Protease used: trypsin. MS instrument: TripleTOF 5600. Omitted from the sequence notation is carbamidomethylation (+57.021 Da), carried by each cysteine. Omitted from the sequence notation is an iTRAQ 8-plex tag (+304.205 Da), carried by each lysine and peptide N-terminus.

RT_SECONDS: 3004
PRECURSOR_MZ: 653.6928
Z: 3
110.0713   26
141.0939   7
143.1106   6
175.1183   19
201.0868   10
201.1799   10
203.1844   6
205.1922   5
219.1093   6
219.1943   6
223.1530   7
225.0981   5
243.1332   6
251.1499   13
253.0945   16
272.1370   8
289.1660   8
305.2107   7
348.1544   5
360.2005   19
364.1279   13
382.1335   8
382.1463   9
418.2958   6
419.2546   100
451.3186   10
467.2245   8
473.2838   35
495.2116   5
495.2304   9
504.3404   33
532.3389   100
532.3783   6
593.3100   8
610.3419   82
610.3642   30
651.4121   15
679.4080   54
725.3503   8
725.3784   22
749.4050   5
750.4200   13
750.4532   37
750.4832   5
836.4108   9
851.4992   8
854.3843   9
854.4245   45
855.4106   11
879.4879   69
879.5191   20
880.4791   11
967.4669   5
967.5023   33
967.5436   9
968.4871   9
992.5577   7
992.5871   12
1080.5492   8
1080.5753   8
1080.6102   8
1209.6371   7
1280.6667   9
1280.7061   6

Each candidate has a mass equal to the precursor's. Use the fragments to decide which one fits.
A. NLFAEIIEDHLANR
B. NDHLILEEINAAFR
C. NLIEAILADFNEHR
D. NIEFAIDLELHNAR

The peptide is NLFAEIIEDHLANR (A).

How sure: 0.99
Fragment annotation: Imm-H 110.0713 | y1 175.1183 | internal-AE 201.0868 | internal-DH-CO 225.0981 | internal-EI 243.1332 | internal-HL 251.1499 | internal-DH 253.0945 | y2-NH3 272.1370 | y2 289.1660 | cleaved tag 305.2107 | internal-FAE 348.1544 | y3 360.2005 | internal-EDH-H2O 364.1279 | internal-EDH 382.1335 | b1 419.2546 | y4 473.2838 | a2 504.3404 | b2 532.3389 | y5-NH3 593.3100 | y5 610.3419 | a3 651.4121 | b3 679.4080 | y6 725.3784 | b4 750.4532 | y7-H2O 836.4108 | a5 851.4992 | y7 854.4245 | b5 879.4879 | y8 967.5023 | b6 992.5577 | y9 1080.5753 | y10 1209.6371 | y11 1280.6667